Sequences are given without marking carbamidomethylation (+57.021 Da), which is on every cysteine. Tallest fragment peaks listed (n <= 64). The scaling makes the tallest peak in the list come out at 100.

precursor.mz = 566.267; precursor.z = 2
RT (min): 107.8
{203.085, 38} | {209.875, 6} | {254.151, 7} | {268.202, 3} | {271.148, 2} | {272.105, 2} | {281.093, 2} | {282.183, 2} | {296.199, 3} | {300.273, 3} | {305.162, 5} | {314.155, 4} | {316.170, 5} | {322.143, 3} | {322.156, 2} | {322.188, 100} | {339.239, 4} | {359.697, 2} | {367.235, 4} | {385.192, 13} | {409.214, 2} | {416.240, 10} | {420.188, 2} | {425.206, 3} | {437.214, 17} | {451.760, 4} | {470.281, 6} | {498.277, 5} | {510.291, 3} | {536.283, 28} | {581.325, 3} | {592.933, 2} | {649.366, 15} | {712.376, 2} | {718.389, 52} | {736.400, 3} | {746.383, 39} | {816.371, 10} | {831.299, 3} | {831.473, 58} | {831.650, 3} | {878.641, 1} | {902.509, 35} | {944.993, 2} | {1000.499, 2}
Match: MALS[Phospho]IVDFR (0.99)
Calculated monoisotopic mass: 1130.5195 Da
Bond coverage: 7 of 8
Neutral mass: 1130.519 Da
Stretches of unproven order: F8-R9
Fragment annotation:
m/z 322.188: y2+
m/z 437.214: y3+
m/z 536.283: y4+
m/z 649.366: y5+
m/z 816.371: y6+
m/z 1000.499: y8+
m/z 203.085: b2+
m/z 316.170: b3+
m/z 305.162: y2-NH3+
m/z 420.188: y3-NH3+
m/z 718.389: y6-H3PO4+
m/z 359.697: y6-H3PO4++
m/z 831.473: y7-H3PO4+
m/z 416.240: y7-H3PO4++
m/z 902.509: y8-H3PO4+
m/z 451.760: y8-H3PO4++
m/z 385.192: b4-H3PO4+
m/z 498.277: b5-H3PO4+
m/z 712.376: b7-H3PO4+

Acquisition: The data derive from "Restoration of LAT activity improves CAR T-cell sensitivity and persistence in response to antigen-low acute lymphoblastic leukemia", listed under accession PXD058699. Sampled organism(s): Homo sapiens. The sample: strain: Jurkat (CD22BBz CAR clone) co-incubated with NALM6; material: cells; time: 15 min co-incubation; extract: phosphopeptides (TiO2 and Fe-NTA enrichment); fraction: high pH fraction 5. The protease used was trypsin. The peptide ions were fragmented by HCD; the mass spectrometer was Q Exactive HF-X.